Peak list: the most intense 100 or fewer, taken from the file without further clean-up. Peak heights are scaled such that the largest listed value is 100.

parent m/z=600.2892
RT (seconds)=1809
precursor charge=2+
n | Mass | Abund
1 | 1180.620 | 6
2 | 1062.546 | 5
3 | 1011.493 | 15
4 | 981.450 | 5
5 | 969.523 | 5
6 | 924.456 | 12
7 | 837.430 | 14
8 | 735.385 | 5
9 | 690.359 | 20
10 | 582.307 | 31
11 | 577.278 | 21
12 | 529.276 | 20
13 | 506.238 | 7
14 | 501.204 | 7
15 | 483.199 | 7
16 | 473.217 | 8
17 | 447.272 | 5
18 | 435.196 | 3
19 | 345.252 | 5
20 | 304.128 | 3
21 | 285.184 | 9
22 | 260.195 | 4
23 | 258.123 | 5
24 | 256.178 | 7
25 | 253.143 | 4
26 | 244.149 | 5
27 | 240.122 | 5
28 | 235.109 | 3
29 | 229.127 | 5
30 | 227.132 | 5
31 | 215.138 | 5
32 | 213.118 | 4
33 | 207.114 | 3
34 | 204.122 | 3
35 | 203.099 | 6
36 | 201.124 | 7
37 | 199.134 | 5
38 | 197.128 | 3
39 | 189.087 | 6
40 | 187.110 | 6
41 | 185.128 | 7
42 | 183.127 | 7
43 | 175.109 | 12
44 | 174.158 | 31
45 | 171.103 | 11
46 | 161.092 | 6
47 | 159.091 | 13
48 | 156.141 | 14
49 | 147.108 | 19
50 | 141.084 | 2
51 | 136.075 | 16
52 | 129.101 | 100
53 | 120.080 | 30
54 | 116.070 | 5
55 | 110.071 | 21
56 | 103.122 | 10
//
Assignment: TSSSFIAAMER (confidence 99%)
Molecular formula: C50H82N14O18S
Cleavages seen: 7 of 10
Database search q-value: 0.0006
Precursor neutral mass: 1198.564 Da
Residues whose order the peaks leave open: T1-S2, M9-R11
Fragment matches: 120.080 immonium F, 161.092 a2, 189.087 b2, 435.196 y3, 506.238 y4, 577.278 y5, 690.359 y6, 837.430 y7, 924.456 y8, 1011.493 y9

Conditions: The peptides result from digestion with trypsin.